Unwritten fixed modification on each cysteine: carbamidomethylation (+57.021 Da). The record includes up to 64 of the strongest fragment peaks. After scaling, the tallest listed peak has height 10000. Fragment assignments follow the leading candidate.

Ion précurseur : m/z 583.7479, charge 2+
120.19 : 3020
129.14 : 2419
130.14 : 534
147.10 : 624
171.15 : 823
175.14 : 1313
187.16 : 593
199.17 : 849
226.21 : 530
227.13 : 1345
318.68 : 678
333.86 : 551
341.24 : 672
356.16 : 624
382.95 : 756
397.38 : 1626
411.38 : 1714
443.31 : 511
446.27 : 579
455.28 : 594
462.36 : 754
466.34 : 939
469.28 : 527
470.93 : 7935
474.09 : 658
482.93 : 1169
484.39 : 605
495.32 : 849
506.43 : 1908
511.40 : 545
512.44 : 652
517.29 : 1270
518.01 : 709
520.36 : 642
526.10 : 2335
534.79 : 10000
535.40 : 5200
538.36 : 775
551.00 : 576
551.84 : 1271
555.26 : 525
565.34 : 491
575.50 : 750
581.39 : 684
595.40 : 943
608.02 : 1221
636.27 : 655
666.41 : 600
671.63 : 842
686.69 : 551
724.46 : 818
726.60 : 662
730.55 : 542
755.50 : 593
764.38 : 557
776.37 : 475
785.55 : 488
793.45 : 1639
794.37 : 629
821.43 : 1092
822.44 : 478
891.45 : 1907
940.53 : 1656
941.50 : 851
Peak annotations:
y(1) 175.14
y(3) 466.34
y(4) 595.40
y(5) 724.46
y(6) 891.45
y(6)++ 446.27
b(2) 129.14
b(4) 443.31
y(6)-H3PO4 793.45
y(6)-H3PO4++ 397.38
y(7)-H3PO4 940.53
y(7)-H3PO4++ 470.93
y(8)-H3PO4++ 506.43
p-H3PO4++ 534.79
immonium F 120.19
y(6)-H3PO4 iso1 794.37
y(7)-H3PO4 iso1 941.50
Assignment: GAFS(+79.97)EEYKR (confidence 99%)
Molecular formula: C48H72N13O19P; Monoisotopic mass: 1165.4805 Da; Mass error: +0.6 ppm; Bonds covered: 6 of 8; From protein: 2',3'-cyclic-nucleotide 3'-phosphodiesterase (CNP, P09543); Protein's organism: Homo sapiens; Stretches of unproven order: G1-A2, Y7-K8

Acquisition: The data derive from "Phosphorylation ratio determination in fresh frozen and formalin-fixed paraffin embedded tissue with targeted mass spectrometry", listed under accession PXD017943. Sample organism: Homo sapiens. MS/MS acquired on Orbitrap Fusion Lumos. The fragment scans are low resolution (about ±0.5 m/z).